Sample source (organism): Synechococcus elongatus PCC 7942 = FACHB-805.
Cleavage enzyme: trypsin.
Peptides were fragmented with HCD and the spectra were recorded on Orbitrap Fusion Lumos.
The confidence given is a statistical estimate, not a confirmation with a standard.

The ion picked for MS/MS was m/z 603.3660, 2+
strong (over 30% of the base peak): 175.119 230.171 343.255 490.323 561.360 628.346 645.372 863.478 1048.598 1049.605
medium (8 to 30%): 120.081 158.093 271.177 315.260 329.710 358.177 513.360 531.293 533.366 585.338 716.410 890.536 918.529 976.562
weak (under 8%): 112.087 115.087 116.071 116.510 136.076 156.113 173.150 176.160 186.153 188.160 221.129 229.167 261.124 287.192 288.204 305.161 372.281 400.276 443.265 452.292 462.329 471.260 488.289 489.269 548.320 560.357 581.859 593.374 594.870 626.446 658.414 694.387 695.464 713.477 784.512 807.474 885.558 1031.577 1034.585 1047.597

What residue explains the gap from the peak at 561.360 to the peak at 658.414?
That is a gap of 97.054, so it matches proline (P) (residue mass 97.053).

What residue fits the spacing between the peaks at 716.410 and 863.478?
A difference of 147.068 is observed; it matches phenylalanine (F), residue mass 147.068.

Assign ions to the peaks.
175.119 y1
288.204 y2
548.320 y4
645.372 y5
716.410 y6
863.478 y7
343.255 b1
490.323 b2
561.360 b3
658.414 b4
918.529 b6
158.093 y1-17
271.177 y2-17
531.293 y4-17
628.346 y5-17
315.260 a1
462.329 a2
533.366 a3
890.536 a6
261.124 internal-PY
358.177 internal-PPY
471.260 internal-PPYL
112.087 imm(R-17)
120.081 imm(F)
136.076 imm(Y)
230.171 tag ion

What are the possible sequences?
[+229.1629]-LFAPPYLR
Probability: 99%
Runners-up: none close
Likely co-fragmented peptide: [+229.1629]-GLLLSATFR, 2+, precursor 603.87. Ions: b2 400.276, b3 513.360, b4 626.446, y6 694.387, b5 713.477, b6 784.512, y7 807.474, b7 885.558